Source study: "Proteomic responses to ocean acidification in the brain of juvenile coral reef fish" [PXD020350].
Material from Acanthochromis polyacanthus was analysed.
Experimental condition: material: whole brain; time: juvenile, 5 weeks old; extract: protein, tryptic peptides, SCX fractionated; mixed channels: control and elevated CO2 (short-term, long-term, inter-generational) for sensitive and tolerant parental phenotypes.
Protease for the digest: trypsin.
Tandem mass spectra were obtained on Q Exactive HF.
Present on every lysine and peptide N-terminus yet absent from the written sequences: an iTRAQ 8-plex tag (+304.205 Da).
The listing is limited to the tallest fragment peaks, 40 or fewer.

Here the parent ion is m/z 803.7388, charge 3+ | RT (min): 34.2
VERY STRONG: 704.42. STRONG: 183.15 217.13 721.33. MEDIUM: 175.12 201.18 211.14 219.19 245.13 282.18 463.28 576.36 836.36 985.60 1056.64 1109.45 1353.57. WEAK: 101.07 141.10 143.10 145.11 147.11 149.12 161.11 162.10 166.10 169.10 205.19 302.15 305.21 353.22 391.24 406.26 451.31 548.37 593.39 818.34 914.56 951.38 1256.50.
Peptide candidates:
* TGLQPLAAPFGTDN(+0.98)GSSWER - secure, 99%
Modified residues: deamidation on N14 | Chemical formula: C99[13C]7H161N28[15N]O35 | Calculated mass: 2408.1915 Da
Peak assignments:
  704.42 b(4)
  721.33 y(6)
  183.15 internal PL-CO
  217.13 internal PF-CO
  175.12 y(1)
  836.36 y(7)
  576.36 b(3)
  282.18 internal PLA
  211.14 internal PL
  1353.57 y(12)
  1109.45 y(10)
  463.28 b(2)
  985.60 b(7)
  1056.64 b(8)
  245.13 internal PF
  141.10 internal AP-CO
  101.07 imm. Q
  406.26 b(1)
  302.15 internal PFG
  914.56 b(6)
  548.37 a(3)
  1256.50 y(11)
  951.38 y(8)
  353.22 internal PLAA
  169.10 internal AP
  818.34 y(7)-H2O